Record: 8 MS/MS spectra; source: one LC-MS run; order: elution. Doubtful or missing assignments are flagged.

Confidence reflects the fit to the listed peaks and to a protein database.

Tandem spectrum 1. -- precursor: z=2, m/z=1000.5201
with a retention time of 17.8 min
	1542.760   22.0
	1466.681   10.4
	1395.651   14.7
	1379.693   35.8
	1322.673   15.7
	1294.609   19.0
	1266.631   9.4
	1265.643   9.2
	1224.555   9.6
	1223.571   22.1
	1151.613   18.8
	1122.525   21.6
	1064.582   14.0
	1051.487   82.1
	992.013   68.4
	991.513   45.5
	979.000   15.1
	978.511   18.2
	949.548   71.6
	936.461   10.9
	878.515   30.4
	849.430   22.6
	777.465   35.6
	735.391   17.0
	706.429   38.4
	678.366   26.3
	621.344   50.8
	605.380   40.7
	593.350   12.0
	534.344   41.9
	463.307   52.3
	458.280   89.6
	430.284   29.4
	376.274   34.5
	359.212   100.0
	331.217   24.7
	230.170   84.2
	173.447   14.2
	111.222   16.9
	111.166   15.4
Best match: [TMT6plex]-EVYGGNSDATATAASK[TMT6plex] (prob. 0.99)
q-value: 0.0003
Peak assignments:
230.17	intact tag
331.22	a1
359.21	b1
376.27	y1
430.28	a2
458.28	b2
463.31	y2
534.34	y3
593.35	a3
605.38	y4
621.34	b3
678.37	b4
706.43	y5
735.39	b5
777.47	y6
849.43	b6
878.52	y7
936.46	b7
949.55	y8
991.51	prec-H2O²⁺
992.01	prec-NH3²⁺
1051.49	b8
1064.58	y9
1122.53	b9
1151.61	y10
1223.57	b10
1265.64	y11
1294.61	b11
1322.67	y12
1379.69	y13
1395.65	b12
1466.68	b13
1542.76	y14

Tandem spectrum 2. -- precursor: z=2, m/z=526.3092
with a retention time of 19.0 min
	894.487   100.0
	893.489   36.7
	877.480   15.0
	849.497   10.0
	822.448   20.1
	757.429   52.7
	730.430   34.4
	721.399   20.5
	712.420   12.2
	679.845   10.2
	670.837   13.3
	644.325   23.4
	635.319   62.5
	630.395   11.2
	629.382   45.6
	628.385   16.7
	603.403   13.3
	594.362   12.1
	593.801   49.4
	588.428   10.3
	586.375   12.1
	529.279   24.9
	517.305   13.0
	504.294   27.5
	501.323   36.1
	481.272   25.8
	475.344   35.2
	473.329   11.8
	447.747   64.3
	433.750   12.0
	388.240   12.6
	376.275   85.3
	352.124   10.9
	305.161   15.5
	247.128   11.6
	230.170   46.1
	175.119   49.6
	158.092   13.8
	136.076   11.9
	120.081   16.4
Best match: [TMT6plex]-TGLQTFR (prob. 0.50) / [TMT6plex]-TGIQTFR (prob. 0.50)
Peak assignments (best match):
120.08	imm. F
158.09	y1-NH3
175.12	y1
230.17	intact tag
305.16	y2-NH3
388.24	b2
473.33	a3
501.32	b3
517.31	prec-H2O²⁺
629.38	b4
712.42	b5-H2O
721.40	y6
730.43	b5

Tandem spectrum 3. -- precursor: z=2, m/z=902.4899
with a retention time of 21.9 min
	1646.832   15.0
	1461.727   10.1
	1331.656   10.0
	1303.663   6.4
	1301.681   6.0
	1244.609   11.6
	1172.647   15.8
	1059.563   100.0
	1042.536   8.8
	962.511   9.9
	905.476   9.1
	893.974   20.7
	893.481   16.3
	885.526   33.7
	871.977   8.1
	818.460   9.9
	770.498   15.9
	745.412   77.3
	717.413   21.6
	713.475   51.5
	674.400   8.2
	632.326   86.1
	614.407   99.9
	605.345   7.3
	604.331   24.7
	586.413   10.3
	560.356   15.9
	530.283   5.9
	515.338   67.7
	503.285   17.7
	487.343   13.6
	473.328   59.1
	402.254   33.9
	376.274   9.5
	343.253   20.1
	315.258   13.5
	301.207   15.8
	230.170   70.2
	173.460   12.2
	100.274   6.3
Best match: [TMT6plex]-LC[Carbamidomethyl]ELPGSGSNSPK[TMT6plex] (prob. 0.99)
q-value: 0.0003
Peak assignments:
230.17	intact tag
315.26	a1
343.25	b1
376.27	y1
473.33	y2
503.29	b2
530.28	y9²⁺
560.36	y3
604.33	a3
632.33	b3
674.40	y4
717.41	a4
745.41	b4
818.46	y6
893.48	prec-H2O²⁺
893.97	prec-NH3²⁺
905.48	y7
962.51	y8
1042.54	y9-NH3
1059.56	y9
1172.65	y10
1244.61	b10
1301.68	y11
1331.66	b11
1461.73	y12

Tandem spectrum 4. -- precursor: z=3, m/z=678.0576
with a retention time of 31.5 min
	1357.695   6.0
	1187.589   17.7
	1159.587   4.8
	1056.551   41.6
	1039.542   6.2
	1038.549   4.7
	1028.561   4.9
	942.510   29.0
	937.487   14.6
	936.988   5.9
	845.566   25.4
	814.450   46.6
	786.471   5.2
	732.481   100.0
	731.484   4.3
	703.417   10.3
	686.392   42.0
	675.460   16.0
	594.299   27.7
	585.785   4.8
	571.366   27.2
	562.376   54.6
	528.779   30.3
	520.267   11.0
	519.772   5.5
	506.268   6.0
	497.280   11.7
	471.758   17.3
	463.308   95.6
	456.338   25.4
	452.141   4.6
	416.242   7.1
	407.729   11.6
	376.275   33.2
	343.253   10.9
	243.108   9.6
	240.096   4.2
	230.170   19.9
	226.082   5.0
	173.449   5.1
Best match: [TMT6plex]-LIDDQQNMIGLVSK[TMT6plex] (prob. 0.99)
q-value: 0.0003
Peak assignments:
230.17	intact tag
243.11	QN internal
343.25	b1
376.28	y1
456.34	b2
463.31	y2
562.38	y3
571.37	b3
675.46	y4
686.39	b4
732.48	y5
814.45	b5
845.57	y6
942.51	b6
1028.56	a7
1038.55	b7-H2O
1056.55	b7
1187.59	b8
1357.70	b10

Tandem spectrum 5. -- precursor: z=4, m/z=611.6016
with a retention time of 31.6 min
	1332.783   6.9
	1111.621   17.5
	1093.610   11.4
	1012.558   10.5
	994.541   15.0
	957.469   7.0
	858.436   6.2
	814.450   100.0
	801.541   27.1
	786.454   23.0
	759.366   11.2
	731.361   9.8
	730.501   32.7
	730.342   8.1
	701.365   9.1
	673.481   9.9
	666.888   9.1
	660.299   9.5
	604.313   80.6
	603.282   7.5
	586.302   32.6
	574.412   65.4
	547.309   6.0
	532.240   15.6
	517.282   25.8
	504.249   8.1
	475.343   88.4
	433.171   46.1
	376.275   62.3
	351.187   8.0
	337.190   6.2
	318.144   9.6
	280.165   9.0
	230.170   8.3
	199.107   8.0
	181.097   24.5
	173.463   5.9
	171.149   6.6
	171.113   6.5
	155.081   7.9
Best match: [TMT6plex]-ATDSPLPTVPGYDVAGVVVK[TMT6plex] (prob. 0.99)
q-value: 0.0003
Peak assignments:
155.08	PG internal
171.11	VA internal
181.10	PT-H2O internal
199.11	PT internal
230.17	intact tag
318.14	PGY internal
376.28	y1
433.17	PGYD internal
475.34	y2
517.28	b3
532.24	PGYDV internal
574.41	y3
586.30	b4-H2O
604.31	b4
666.89	y11²⁺
673.48	y4
701.37	b5
730.50	y5
786.45	a6
801.54	y6
814.45	b6
994.54	b8-H2O
1012.56	b8
1093.61	b9-H2O
1111.62	b9

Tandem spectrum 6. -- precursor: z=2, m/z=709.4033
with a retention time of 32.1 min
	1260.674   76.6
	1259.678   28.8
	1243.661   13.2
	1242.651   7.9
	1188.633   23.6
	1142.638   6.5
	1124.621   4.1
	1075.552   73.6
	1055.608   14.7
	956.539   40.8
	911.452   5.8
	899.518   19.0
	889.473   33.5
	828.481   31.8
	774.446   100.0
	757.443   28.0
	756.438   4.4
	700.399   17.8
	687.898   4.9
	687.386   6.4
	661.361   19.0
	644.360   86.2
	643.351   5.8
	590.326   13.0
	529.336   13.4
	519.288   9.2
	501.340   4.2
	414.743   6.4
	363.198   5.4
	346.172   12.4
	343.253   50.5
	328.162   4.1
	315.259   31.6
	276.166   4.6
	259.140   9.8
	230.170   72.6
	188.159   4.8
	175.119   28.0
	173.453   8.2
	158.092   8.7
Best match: [TMT6plex]-LWDLAAGVSTR (prob. 0.99)
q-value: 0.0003 | Protein: Small ribosomal subunit protein RACK1z (RACK1A, O24456)
Peak assignments:
158.09	y1-NH3
175.12	y1
230.17	intact tag
259.14	y2-NH3
276.17	y2
315.26	a1
343.25	b1
346.17	y3-NH3
363.20	y3
501.34	a2
519.29	y5
529.34	b2
590.33	y6
643.35	y7-H2O
644.36	b3
661.36	y7
700.40	prec-H2O²⁺
756.44	y8-H2O
757.44	b4
774.45	y8
828.48	b5
889.47	y9
899.52	b6
956.54	b7
1055.61	b8
1075.55	y10
1124.62	b9-H2O
1142.64	b9

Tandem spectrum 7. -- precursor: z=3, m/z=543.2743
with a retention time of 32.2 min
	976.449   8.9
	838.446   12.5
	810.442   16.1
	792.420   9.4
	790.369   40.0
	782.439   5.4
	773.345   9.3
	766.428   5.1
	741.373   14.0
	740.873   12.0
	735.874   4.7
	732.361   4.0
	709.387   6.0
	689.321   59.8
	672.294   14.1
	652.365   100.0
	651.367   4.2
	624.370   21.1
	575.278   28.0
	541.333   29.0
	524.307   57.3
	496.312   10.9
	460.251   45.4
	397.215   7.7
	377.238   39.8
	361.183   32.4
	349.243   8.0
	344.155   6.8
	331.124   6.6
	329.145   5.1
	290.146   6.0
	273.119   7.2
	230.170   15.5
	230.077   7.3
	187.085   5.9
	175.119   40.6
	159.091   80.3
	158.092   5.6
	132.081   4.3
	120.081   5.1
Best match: [TMT6plex]-FFQWTNDVADR (prob. 0.99)
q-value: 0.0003
Peak assignments:
120.08	imm. F
158.09	y1-NH3
159.09	imm. W
175.12	y1
230.08	ND internal
230.17	intact tag
273.12	y2-NH3
290.15	y2
329.15	NDV internal
331.12	TND internal
344.16	y3-NH3
349.24	a1
361.18	y3
377.24	b1
460.25	y4
496.31	a2
524.31	b2
575.28	y5
624.37	a3
652.37	b3
672.29	y6-NH3
689.32	y6
773.35	y7-NH3
790.37	y7
838.45	b4
976.45	y8

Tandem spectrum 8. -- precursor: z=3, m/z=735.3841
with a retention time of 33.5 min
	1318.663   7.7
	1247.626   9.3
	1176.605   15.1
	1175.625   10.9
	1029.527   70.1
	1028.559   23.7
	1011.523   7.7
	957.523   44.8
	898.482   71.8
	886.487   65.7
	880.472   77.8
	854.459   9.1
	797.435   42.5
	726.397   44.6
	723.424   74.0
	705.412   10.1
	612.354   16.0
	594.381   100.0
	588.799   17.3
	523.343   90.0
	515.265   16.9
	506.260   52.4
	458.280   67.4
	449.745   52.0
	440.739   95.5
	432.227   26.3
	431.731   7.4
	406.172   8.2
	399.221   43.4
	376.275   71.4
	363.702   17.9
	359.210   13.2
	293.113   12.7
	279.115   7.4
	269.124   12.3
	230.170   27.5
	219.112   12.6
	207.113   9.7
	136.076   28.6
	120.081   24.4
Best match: [TMT6plex]-EVPGNATMFAAYEAFK[TMT6plex] (prob. 0.99)
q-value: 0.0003
Peak assignments:
120.08	imm. F
136.08	imm. Y
219.11	FA internal
230.17	intact tag
269.12	PGN internal
279.12	MF internal
293.11	YE internal
359.21	b1
376.28	y1
458.28	b2
523.34	y2
594.38	y3
612.35	b4
705.41	y4-H2O
723.42	y4
726.40	b5
797.44	b6
880.47	b7-H2O
886.49	y5
898.48	b7
957.52	y6
1028.56	y7
1029.53	b8
1175.63	y8
1247.63	b10
1318.66	b11

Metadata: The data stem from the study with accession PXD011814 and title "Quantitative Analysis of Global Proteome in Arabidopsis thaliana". In terms of species, the sample is from Arabidopsis thaliana. Recorded for this sample: material: seedling. Proteins were digested with trypsin. For these measurements the instrument was Q Exactive and fragmentation was done by HCD.